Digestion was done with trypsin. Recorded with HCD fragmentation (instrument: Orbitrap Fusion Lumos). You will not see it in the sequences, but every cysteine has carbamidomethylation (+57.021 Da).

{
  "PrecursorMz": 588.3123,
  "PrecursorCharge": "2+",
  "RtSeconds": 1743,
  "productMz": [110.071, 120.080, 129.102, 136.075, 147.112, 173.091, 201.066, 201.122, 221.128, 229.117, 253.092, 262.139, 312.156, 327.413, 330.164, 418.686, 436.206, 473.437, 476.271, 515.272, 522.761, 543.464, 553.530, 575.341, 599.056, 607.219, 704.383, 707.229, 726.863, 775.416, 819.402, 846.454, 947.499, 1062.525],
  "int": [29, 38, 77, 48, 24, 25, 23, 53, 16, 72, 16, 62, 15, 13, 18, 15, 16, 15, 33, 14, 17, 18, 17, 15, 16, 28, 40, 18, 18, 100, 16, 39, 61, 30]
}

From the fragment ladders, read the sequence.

Charge 2+ and m/z 588.3123 put the neutral mass of the precursor at 1174.610 Da.

Beginning at water plus a proton (19.018), read the y ions from the C-terminus:
y1 147.112: +128.094 = K
y2 262.139: +115.027 = D
y4 476.271: +214.132 = a gap, perhaps L/I + T
y5 575.341: +99.070 = V
y6 704.383: +129.042 = E
y7 775.416: +71.033 = A
y8 846.454: +71.038 = A
y9 947.499: +101.045 = T
y10 1062.525: +115.026 = D
Step from the final y ion to the whole peptide (MH+): 113.09 = L/I

Reading from the N-terminal end, the b series starts at a proton (1.007):
b2 229.117: +228.110 = a gap, perhaps D + L/I, or E + V, or M + P
b3 330.164: +101.047 = T

Partial sequence: LDTAAEV[214.132 Da]DK. I and L are not distinguished.

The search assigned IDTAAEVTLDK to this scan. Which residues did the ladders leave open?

- TL: calculated 214.132, observed 214.132
Calculated mass 1174.608 Da; observed 1174.610 Da.

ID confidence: 99%
Peaks accounted for: y1-H2O at 129.102; y1 at 147.112; internal TA at 173.091; a2 at 201.122; b2 at 229.117; y2 at 262.139; b3-H2O at 312.156; b3 at 330.164; y4 at 476.271; y10-H2O^2 at 522.761; y5 at 575.341; y6 at 704.383; y7 at 775.416; y8 at 846.454; y9 at 947.499; y10 at 1062.525